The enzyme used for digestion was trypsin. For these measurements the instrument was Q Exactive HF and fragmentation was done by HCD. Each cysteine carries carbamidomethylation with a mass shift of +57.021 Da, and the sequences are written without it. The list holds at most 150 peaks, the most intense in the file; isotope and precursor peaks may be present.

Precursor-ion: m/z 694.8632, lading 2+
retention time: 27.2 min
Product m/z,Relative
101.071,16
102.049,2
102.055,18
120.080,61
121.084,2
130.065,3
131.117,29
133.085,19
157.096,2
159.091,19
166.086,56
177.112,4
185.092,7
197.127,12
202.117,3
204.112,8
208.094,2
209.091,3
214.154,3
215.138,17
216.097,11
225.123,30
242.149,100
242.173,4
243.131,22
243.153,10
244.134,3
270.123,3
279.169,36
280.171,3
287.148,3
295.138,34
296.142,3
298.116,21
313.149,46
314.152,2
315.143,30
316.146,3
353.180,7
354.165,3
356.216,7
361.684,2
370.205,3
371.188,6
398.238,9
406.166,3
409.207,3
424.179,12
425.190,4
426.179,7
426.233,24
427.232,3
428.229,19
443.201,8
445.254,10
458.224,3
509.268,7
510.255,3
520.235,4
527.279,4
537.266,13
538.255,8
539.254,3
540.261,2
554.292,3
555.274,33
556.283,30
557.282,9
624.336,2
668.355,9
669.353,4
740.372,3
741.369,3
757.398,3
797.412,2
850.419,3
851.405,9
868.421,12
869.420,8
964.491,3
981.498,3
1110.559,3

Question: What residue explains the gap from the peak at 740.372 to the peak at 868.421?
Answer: The distance between the peaks is 128.049, which fits the residue mass of glutamine (Q), 128.059.

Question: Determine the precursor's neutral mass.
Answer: Computed: 1387.712 Da. Method: (m/z − 1.00728) × 2.

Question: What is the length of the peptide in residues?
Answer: 11 residues in total.

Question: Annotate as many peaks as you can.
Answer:
  166.09 y1+
  279.17 y2+
  242.15 b2+
  428.23 b3+
  740.37 b6+
  868.42 b7+
  981.50 b8+
  1110.56 b9+
  225.12 b2-NH3+
  850.42 b7-H2O+
  851.41 b7-NH3+
  964.49 b8-NH3+
  214.15 a2+
  157.10 internal PS-CO
  185.09 internal PS
  215.14 internal LE-CO
  216.10 internal SQ
  243.13 internal LE
  287.15 internal QW-CO
  295.14 internal QPS-H2O
  313.15 internal QPS
  315.14 internal QW
  353.18 internal QLE-H2O
  356.22 internal LEL
  371.19 internal QLE
  426.23 internal PSQL
  443.20 internal QWQ
  458.22 internal SQLE
  555.27 internal PSQLE
  668.36 internal PSQLEL
  101.07 imm(Q)
  102.06 imm(E)
  120.08 imm(F)
  159.09 imm(W)
  121.08 imm(F) isotope
  243.15 b2+ isotope
  244.13 internal LE isotope
  280.17 y2+ isotope
  296.14 internal QPS-H2O isotope
  314.15 internal QPS isotope
  316.15 internal QW isotope
  427.23 internal PSQL isotope
  669.35 internal PSQLEL isotope
  741.37 b6+ isotope
  869.42 b7+ isotope

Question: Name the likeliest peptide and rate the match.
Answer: LQWQPSQLELF
Confidence: almost certain, 99%
Competing matches: none found